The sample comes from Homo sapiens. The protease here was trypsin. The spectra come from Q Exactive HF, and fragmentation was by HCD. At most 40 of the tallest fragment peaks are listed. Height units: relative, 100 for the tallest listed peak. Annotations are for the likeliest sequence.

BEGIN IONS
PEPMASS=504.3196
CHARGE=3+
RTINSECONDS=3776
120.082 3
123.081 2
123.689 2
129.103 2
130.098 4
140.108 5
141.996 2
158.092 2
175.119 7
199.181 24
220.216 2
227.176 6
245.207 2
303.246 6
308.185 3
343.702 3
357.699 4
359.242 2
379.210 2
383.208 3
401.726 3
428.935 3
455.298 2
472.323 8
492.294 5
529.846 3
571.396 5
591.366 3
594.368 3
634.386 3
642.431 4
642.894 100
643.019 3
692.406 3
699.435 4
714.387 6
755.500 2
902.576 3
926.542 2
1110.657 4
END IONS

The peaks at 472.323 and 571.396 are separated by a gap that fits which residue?
Taking the difference yields 99.073, in agreement with valine (V), residue mass 99.068.

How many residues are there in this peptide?
A total of 12 residues.

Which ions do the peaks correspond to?
y1 175.119, y2 359.242, y3 472.323, y4 571.396, y5 642.431, y7 902.576, y8^2 529.846, y9^2 594.368, y10^2 642.894, y10^3 428.935, y11^2 699.435, b2 227.176, y1-NH3 158.092, y3-NH3 455.298, y10-NH3^2 634.386, b5-H2O 591.366, a2 199.181, immonium F 120.082

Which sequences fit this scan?
ILPERFLAVLK(prop)R
Assignment confidence: highly likely, 90%
Lower-ranked matches: none close